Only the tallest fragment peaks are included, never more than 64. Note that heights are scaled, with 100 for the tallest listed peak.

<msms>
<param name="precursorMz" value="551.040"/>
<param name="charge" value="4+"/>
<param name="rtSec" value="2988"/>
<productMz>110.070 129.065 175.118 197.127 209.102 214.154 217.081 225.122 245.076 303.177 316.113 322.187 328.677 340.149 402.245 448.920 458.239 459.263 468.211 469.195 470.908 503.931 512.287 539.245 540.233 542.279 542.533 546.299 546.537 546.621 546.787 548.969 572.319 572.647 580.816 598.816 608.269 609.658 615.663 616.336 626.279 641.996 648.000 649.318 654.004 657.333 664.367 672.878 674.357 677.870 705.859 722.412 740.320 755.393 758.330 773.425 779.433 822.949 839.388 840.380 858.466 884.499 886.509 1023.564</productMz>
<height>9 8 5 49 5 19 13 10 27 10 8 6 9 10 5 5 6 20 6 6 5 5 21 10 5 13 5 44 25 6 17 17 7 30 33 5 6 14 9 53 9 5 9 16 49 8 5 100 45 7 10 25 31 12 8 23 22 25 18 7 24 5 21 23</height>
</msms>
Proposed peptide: QIDEASNVLAHHLVQSGVQR
Estimated confidence: 0.99
Monoisotopic mass: 2200.1349 Da
Matched intensity: 86%
Bonds covered: 18 of 19
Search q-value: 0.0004
Residues whose order the peaks leave open: Q1-I2
Interpreted peaks: 110.070 (imm(H)), 175.118 (y1), 209.102 (int(AH)), 214.154 (a2), 217.081 (int(DE-CO)), 225.122 (b2-NH3), 245.076 (int(DE)), 303.177 (y2), 316.113 (int(DEA)), 322.187 (int(LAH)), 328.677 (y6-H2O^2), 340.149 (b3-NH3), 402.245 (y3), 448.920 (y12^3), 459.263 (y4), 468.211 (b4-H2O), 469.195 (b4-NH3), 512.287 (y9^2), 539.245 (b5-H2O), 540.233 (b5-NH3), 546.299 (y5), 546.537 (prec-H2O^4), 546.787 (prec-NH3^4), 548.969 (y15^3), 572.647 (y16^3), 580.816 (y10^2), 615.663 (y17^3), 616.336 (y11^2), 626.279 (b6-H2O), 649.318 (b12-H2O^2), 654.004 (y18^3), 657.333 (y6-NH3), 664.367 (y12-NH3^2), 672.878 (y12^2), 674.357 (y6), 705.859 (b13-H2O^2), 722.412 (y13^2), 740.320 (b7-H2O), 755.393 (b14-H2O^2), 758.330 (b7), 773.425 (y7), 779.433 (y14^2), 822.949 (y15^2), 839.388 (b8-H2O), 840.380 (b8-NH3), 858.466 (y16^2), 886.509 (y8), 1023.564 (y9)

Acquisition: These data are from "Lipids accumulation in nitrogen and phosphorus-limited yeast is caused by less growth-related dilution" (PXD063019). Species listed for the study: Yarrowia lipolytica and Rhodotorula toruloides. Recorded for this sample: strain: IFO0880; material: cells; method: label-free data-dependent acquisition, Orbitrap Fusion Lumos. Digestion protease: trypsin. The fragmentation method was HCD.